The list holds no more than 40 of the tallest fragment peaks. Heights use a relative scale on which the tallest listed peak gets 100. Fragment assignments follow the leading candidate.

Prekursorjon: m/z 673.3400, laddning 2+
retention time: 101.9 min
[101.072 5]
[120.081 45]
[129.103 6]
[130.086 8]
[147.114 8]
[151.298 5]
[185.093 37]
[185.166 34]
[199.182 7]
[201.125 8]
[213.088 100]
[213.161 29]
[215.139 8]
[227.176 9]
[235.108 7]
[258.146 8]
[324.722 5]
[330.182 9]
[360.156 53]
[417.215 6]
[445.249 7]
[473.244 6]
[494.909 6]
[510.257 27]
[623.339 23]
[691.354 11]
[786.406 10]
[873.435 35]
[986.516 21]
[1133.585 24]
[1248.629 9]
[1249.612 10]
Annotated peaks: Imm-F = 120.081, y1-H2O = 129.103, y1-NH3 = 130.086, y1 = 147.114, a2 = 185.093, int LS = 201.125, b2 = 213.088, int SF = 235.108, y2-H2O = 258.146, b3 = 360.156, b4 = 473.244, y4 = 510.257, y5 = 623.339, y6 = 786.406, y7 = 873.435, y8 = 986.516, y9 = 1133.585, y10 = 1248.629
Rank 1: PDFLSYLSFEK (99%)
Modified residues: none
Cleavages seen: 8 of 10
From protein: Kelch-like protein 15 (KLHL15, Q96M94)
Location: 169-179
Taxon: Homo sapiens
Observed mass: 1344.665 Da
Residues the ladder does not order: S8-E10

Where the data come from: This one is from Homo sapiens. Recorded for this sample: material: cultured cells; fraction: HILIC fraction 05. Digestion of the proteins employed trypsin. Acquired with HCD fragmentation.